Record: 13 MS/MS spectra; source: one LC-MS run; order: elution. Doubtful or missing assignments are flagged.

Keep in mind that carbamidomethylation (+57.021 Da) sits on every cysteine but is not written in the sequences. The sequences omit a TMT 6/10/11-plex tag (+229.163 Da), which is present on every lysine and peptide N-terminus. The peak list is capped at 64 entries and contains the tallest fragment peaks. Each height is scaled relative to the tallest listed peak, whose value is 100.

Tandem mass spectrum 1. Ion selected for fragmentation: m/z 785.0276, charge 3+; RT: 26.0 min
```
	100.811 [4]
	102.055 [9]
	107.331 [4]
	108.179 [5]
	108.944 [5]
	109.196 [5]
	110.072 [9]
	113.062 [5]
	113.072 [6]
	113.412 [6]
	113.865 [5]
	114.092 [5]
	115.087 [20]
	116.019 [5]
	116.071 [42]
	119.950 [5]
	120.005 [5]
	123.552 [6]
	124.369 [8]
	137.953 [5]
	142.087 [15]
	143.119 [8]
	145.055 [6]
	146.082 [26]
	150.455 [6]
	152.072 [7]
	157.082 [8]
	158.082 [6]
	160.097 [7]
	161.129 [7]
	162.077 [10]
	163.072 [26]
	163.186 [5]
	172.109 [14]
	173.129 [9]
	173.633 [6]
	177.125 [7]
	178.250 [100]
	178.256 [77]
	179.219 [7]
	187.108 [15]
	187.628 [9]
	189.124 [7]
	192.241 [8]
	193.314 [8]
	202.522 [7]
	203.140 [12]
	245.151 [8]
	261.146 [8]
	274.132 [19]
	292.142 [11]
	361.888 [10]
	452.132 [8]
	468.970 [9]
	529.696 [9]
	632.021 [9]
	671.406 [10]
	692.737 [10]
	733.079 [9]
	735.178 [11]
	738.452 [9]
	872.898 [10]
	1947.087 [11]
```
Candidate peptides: unknown

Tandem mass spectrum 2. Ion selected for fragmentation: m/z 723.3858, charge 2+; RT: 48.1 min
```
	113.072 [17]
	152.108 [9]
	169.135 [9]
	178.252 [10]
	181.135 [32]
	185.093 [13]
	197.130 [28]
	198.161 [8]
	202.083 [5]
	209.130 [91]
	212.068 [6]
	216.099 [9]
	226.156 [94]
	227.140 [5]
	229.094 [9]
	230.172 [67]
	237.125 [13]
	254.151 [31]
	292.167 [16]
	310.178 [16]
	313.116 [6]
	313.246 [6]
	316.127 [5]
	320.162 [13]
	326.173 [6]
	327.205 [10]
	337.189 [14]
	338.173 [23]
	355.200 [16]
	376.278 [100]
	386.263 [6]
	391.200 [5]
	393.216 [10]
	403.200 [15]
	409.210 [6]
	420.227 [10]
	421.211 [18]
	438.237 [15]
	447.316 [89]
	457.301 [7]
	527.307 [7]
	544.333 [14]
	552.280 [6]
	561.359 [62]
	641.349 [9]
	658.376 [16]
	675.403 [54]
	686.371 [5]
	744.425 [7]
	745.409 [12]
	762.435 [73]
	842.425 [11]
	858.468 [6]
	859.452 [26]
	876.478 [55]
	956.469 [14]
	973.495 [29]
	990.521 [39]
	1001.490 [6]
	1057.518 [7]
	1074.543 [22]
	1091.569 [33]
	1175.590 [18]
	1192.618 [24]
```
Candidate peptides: none found

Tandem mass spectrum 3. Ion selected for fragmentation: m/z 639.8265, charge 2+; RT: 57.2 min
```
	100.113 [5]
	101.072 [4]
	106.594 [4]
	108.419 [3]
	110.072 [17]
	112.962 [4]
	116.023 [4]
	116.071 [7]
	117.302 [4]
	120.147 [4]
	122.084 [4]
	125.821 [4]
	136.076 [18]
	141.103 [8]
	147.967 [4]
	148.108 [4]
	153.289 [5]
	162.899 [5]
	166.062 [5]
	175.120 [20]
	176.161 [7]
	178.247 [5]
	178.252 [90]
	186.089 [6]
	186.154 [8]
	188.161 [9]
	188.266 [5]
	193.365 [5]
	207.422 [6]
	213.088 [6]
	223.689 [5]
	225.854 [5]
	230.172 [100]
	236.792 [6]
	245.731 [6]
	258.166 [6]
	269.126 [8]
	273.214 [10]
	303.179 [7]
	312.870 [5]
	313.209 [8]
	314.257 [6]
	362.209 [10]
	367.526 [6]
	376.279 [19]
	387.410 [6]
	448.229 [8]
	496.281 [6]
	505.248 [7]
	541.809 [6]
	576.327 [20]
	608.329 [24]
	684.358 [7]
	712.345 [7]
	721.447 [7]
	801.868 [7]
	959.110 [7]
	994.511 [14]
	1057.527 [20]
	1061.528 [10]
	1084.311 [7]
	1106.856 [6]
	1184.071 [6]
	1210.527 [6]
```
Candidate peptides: not identified

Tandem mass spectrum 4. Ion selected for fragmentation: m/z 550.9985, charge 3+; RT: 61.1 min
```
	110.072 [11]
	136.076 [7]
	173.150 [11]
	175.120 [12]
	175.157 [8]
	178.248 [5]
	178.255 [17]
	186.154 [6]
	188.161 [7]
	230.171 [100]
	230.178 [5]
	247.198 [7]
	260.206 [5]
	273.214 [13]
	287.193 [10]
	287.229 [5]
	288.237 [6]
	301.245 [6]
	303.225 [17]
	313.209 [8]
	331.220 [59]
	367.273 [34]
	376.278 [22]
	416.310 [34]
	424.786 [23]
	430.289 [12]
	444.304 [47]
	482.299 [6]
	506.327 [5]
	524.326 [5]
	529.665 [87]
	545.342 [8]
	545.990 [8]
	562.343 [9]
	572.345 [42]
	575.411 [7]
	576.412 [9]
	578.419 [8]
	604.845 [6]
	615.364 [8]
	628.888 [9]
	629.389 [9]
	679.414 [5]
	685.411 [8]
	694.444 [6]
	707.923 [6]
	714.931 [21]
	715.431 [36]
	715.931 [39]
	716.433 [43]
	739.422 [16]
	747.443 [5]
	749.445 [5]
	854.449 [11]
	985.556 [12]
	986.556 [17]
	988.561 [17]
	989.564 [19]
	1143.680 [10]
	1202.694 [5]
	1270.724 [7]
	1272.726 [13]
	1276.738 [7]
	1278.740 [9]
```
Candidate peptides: {"TIPM[Oxidation]DDKK": 0.90}
Protein's organism: Desulfitobacterium hafniense; Residues the ladder does not order: P3-M4
Explained peaks: 230.171 -> cleaved tag | 303.225 -> a1 | 331.220 -> b1 | 367.273 -> y2++ | 376.278 -> y1 | 416.310 -> a2 | 424.786 -> y3++ | 444.304 -> b2 | 482.299 -> y4++ | 529.665 -> prec-CH4SO+++ | 739.422 -> b5-CH4SO | 854.449 -> b6-CH4SO | 1143.680 -> y6-CH4SO

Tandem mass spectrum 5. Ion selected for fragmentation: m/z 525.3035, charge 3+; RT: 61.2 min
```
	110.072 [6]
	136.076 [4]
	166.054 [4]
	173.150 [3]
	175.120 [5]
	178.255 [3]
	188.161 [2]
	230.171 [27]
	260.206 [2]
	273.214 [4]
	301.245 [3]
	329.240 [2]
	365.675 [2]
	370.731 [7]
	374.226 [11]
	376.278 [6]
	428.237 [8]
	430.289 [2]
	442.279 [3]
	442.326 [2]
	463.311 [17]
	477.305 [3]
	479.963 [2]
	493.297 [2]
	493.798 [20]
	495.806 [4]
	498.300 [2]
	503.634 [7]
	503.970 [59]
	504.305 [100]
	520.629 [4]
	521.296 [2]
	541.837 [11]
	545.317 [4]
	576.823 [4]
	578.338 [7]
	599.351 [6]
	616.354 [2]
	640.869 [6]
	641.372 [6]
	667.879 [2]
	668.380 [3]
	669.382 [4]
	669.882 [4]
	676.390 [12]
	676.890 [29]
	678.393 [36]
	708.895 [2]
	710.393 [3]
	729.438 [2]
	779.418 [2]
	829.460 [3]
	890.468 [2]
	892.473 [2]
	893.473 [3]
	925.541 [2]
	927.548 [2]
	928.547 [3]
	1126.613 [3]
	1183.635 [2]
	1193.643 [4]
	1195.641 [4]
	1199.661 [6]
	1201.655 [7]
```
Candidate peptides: {"M[Oxidation]DFKDSK": 0.85}
Protein's organism: Desulfitobacterium hafniense; Residues the ladder does not order: F3-K4
Explained peaks: 230.171 -> cleaved tag | 376.278 -> y1 | 428.237 -> b2-CH4SO | 463.311 -> y2 | 503.970 -> prec-CH4SO+++ | 504.305 -> prec-CH4SO+++ isotope | 541.837 -> y5++ | 578.338 -> y3 | 599.351 -> y6++

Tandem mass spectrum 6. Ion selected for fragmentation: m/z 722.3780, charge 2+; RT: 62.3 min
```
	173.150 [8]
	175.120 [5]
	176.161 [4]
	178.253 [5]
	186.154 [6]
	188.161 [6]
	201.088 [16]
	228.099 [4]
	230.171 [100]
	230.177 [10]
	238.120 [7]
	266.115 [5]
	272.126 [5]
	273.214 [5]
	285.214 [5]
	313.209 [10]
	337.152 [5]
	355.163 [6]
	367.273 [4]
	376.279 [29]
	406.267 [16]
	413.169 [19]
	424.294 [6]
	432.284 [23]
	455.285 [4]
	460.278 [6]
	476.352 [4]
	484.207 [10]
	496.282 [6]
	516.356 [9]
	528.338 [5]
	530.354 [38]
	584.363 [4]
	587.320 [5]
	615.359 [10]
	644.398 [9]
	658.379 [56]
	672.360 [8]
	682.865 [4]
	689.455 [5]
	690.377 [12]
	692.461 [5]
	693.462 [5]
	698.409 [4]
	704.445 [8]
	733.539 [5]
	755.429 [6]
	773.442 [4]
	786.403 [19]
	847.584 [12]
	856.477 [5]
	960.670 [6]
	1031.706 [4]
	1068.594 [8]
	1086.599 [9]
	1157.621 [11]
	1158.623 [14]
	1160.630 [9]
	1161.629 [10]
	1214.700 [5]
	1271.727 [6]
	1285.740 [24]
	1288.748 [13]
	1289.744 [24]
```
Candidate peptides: {"M[Oxidation]FM[Oxidation]ENPGK": 0.55}
Explained peaks: 230.171 -> cleaved tag | 376.279 -> y1 | 460.278 -> b2-CH4SO | 496.282 -> a2 | 530.354 -> y3 | 644.398 -> y4 | 690.377 -> prec-CH4SO++ | 755.429 -> y5-H2O | 773.442 -> y5 | 856.477 -> y6-CH4SO

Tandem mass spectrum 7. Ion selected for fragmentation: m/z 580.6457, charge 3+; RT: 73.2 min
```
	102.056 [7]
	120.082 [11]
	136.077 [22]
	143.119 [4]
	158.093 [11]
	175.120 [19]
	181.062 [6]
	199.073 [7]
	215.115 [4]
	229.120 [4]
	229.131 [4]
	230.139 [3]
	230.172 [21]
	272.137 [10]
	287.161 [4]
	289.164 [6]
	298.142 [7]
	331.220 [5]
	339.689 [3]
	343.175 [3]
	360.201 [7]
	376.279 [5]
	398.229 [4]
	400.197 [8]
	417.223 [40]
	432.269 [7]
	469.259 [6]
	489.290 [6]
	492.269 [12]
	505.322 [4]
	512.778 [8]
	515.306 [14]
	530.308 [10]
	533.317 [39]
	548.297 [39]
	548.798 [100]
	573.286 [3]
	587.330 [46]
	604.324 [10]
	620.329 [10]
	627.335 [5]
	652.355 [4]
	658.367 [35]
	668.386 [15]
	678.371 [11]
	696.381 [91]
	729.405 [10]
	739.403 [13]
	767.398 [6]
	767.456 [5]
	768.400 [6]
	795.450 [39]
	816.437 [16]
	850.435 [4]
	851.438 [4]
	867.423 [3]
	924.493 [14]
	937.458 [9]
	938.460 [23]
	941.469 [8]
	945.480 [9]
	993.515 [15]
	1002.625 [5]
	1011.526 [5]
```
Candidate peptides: unknown

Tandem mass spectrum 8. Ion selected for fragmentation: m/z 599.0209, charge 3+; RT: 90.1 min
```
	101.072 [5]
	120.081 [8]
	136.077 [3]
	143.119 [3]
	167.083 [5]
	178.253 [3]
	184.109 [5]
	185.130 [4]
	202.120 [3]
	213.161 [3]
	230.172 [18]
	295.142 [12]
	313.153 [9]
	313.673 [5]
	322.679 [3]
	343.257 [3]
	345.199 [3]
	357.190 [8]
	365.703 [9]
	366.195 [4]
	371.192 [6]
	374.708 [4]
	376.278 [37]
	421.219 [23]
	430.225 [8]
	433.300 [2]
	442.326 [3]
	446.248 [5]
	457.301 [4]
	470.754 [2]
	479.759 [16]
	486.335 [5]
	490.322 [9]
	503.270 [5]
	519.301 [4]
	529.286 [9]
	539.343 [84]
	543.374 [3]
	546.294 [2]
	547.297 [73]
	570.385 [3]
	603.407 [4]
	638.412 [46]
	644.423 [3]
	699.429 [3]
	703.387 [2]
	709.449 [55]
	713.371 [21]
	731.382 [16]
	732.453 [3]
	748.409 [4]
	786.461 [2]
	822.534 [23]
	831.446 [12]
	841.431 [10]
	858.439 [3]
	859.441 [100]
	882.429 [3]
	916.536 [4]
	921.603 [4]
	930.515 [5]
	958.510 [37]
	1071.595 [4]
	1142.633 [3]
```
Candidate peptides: {"IVTTSQGFEINK": 0.90}
Protein's organism: Desulfitobacterium hafniense; Residues the ladder does not order: S5-G7
Explained peaks: 101.072 -> imm(Q) | 120.081 -> imm(F) | 230.172 -> cleaved tag | 343.257 -> b1 | 376.278 -> y1 | 442.326 -> b2 | 490.322 -> y2 | 543.374 -> b3 | 603.407 -> y3 | 644.423 -> b4 | 732.453 -> y4 | 916.536 -> b7

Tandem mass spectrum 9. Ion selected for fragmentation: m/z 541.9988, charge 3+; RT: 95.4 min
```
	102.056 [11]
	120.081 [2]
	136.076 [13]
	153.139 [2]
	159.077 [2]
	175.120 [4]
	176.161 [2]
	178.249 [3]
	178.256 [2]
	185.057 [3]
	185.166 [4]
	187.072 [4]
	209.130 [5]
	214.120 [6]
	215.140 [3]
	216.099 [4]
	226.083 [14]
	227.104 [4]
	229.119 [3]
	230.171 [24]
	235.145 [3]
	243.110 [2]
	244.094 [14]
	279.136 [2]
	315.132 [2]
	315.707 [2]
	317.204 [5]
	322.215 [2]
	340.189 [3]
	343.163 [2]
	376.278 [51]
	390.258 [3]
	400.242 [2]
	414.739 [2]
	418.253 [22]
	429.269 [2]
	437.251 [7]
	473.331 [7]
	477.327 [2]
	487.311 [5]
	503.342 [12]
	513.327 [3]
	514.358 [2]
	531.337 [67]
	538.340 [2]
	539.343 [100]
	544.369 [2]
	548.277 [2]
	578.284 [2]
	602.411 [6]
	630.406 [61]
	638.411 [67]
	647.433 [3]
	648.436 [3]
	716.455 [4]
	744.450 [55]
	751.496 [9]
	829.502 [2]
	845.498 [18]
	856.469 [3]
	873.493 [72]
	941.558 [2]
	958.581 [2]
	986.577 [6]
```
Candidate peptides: {"STLVNEIVYK": 0.99}
Protein's organism: Desulfitobacterium hafniense; Residues the ladder does not order: none
Explained peaks: 102.056 -> imm(E) | 136.076 -> imm(Y) | 214.120 -> VN internal | 215.140 -> TL internal | 216.099 -> NE-CO internal | 226.083 -> NE-H2O internal | 230.171 -> cleaved tag | 244.094 -> NE internal | 317.204 -> b1 | 343.163 -> VNE internal | 376.278 -> y1 | 390.258 -> a2 | 400.242 -> b2-H2O | 418.253 -> b2 | 503.342 -> a3 | 513.327 -> b3-H2O | 531.337 -> b3 | 539.343 -> y2 | 602.411 -> a4 | 630.406 -> b4 | 638.411 -> y3 | 716.455 -> a5 | 744.450 -> b5 | 751.496 -> y4 | 845.498 -> a6 | 856.469 -> b6-NH3 | 873.493 -> b6 | 958.581 -> a7 | 986.577 -> b7

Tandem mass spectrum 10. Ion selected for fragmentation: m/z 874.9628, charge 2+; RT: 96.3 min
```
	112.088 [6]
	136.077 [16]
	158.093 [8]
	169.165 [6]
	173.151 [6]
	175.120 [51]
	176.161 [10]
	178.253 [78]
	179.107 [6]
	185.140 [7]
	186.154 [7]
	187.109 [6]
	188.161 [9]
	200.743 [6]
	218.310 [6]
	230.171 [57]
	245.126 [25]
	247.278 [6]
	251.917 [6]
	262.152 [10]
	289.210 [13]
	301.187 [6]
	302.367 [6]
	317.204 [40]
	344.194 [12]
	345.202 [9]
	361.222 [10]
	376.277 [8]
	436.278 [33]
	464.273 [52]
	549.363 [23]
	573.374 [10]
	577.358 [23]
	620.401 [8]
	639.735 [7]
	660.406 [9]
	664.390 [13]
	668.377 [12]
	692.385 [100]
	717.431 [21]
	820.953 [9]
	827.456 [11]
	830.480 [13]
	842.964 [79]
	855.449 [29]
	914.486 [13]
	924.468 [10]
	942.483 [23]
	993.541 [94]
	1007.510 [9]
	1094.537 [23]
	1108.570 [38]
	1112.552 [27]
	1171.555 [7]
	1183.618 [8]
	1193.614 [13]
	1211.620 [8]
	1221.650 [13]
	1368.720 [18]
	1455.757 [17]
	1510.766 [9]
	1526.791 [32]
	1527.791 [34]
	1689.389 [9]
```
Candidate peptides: {"SFIDYSM[Oxidation]SVIVSR": 0.99}
Protein's organism: Desulfitobacterium hafniense; Residues the ladder does not order: V9-I10
Explained peaks: 112.088 -> imm(R-NH3) | 136.077 -> imm(Y) | 158.093 -> y1-NH3 | 175.120 -> y1 | 230.171 -> cleaved tag | 245.126 -> y2-NH3 | 262.152 -> y2 | 289.210 -> a1 | 317.204 -> b1 | 344.194 -> y3-NH3 | 361.222 -> y3 | 436.278 -> a2 | 464.273 -> b2 | 549.363 -> a3 | 573.374 -> y5 | 577.358 -> b3 | 660.406 -> y6 | 664.390 -> a4 | 692.385 -> b4 | 827.456 -> a5 | 830.480 -> y8-CH4SO | 842.964 -> prec-CH4SO++ | 855.449 -> b5 | 914.486 -> a6 | 924.468 -> b6-H2O | 942.483 -> b6 | 993.541 -> y9-CH4SO | 1108.570 -> y10-CH4SO | 1112.552 -> b8-CH4SO | 1211.620 -> b9-CH4SO | 1221.650 -> y11-CH4SO | 1368.720 -> y12-CH4SO

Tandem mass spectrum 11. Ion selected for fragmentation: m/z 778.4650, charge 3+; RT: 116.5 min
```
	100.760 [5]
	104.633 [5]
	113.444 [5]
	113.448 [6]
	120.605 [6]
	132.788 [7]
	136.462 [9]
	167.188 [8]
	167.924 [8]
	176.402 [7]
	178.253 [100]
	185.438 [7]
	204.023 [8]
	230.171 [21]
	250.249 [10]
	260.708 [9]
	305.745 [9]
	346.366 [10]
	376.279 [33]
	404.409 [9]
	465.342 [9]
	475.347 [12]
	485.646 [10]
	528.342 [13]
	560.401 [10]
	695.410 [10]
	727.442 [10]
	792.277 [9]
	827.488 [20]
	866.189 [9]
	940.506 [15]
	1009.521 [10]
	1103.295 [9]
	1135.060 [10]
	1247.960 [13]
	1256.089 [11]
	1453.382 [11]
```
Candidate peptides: no reliable match

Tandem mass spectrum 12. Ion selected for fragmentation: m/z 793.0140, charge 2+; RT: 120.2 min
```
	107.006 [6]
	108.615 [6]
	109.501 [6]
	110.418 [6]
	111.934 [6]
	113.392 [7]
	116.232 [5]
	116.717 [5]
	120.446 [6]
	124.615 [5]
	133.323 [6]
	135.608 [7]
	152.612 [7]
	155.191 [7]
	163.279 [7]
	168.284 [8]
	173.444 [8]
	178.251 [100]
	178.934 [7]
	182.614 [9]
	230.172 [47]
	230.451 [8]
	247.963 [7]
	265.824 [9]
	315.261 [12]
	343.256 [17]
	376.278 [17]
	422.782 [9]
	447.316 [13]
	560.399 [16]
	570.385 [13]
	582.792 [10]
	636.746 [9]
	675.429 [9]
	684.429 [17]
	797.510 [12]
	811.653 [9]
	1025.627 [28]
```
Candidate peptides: {"LINNILDLAK": 0.99}
Protein's organism: Desulfitobacterium hafniense; Residues the ladder does not order: I2-N3
Explained peaks: 230.172 -> cleaved tag | 315.261 -> a1 | 343.256 -> b1 | 376.278 -> y1 | 447.316 -> y2 | 560.399 -> y3 | 570.385 -> b3 | 675.429 -> y4 | 684.429 -> b4 | 797.510 -> b5 | 1025.627 -> b7

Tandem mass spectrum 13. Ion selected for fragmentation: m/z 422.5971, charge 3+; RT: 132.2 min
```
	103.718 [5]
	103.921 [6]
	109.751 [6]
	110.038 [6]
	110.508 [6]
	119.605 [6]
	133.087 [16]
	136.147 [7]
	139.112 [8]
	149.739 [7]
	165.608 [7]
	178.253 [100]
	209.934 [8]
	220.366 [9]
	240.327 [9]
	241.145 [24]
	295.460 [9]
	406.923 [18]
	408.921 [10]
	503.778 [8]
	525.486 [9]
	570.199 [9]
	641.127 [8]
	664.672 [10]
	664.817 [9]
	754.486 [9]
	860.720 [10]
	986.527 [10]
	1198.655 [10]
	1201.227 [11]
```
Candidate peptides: unassigned

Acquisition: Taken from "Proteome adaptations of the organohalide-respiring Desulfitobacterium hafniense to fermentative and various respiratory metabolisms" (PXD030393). The analysed material came from Desulfitobacterium hafniense DCB-2. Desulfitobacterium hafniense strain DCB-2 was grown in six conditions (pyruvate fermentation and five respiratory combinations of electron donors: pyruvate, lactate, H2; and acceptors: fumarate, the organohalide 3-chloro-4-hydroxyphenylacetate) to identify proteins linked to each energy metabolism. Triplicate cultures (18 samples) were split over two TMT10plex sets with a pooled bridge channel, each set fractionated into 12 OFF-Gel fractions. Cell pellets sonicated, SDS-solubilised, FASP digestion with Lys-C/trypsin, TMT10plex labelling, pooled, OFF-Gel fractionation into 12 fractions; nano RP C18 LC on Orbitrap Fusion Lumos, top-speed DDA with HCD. Sample conditions: strain: DCB-2; material: cells; extract: OFF-Gel peptide fraction; fraction: 07. The proteins underwent trypsin digestion. The spectra come from Orbitrap Fusion Lumos, and fragmentation was by HCD.